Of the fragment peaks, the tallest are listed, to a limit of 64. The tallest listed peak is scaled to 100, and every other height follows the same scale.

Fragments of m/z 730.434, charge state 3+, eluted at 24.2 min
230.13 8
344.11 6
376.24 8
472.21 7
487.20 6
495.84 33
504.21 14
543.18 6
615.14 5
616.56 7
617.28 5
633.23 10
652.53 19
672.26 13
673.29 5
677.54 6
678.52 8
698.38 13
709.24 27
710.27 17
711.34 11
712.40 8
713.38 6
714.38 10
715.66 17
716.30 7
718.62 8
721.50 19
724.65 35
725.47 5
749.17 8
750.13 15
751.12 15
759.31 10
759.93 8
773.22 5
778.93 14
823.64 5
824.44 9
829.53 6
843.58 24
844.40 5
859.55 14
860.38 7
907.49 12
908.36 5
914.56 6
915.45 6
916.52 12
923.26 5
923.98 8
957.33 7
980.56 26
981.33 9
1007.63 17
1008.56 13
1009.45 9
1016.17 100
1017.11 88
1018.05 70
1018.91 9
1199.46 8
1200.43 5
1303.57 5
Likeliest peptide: (+229.16)-NQAETIALEK(+229.16)EQK(+229.16)
Conf.: 0.99
Chemical formula: C87[13C]12H168N21[15N]3O30 | Calculated monoisotopic mass: 2188.2672 Da | Bond coverage: 11 of 12 | Protein's organism: Homo sapiens | Observed mass: 2188.280 Da
Marked peaks:
230.13 8 ?
344.11 6 b1
376.24 8 y1
472.21 7 b2
487.20 6 y2-NH3
495.84 33 y4++
504.21 14 y2
543.18 6 b3
615.14 5 ?
616.56 7 ?
617.28 5 ?
633.23 10 y3
652.53 19 y7++
672.26 13 b4
673.29 5 b4 M+1
677.54 6 ?
678.52 8 ?
698.38 13 ?
709.24 27 y8++
710.27 17 ?
711.34 11 ?
712.40 8 ?
713.38 6 ?
714.38 10 ?
715.66 17 ?
716.30 7 ?
718.62 8 ?
721.50 19 ?
724.65 35 p-H2O+++
725.47 5 ?
749.17 8 ?
750.13 15 ?
751.12 15 ?
759.31 10 y9++
759.93 8 ?
773.22 5 b5
778.93 14 b10++
823.64 5 ?
824.44 9 y10++
829.53 6 ?
843.58 24 b11++
844.40 5 ?
859.55 14 y11++
860.38 7 ?
907.49 12 b12++
908.36 5 ?
914.56 6 y12-H2O++
915.45 6 ?
916.52 12 ?
923.26 5 ?
923.98 8 ?
957.33 7 b7
980.56 26 ?
981.33 9 ?
1007.63 17 ?
1008.56 13 ?
1009.45 9 ?
1016.17 100 ?
1017.11 88 ?
1018.05 70 ?
1018.91 9 ?
1199.46 8 b9
1200.43 5 b9 M+1
1303.57 5 y7

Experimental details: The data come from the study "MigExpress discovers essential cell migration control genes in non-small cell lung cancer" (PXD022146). Origin (species): Homo sapiens. Digestion: trypsin. MS instrument: Orbitrap Fusion Lumos | fragmentation: CID. The fragment scans are low resolution (about ±0.5 m/z).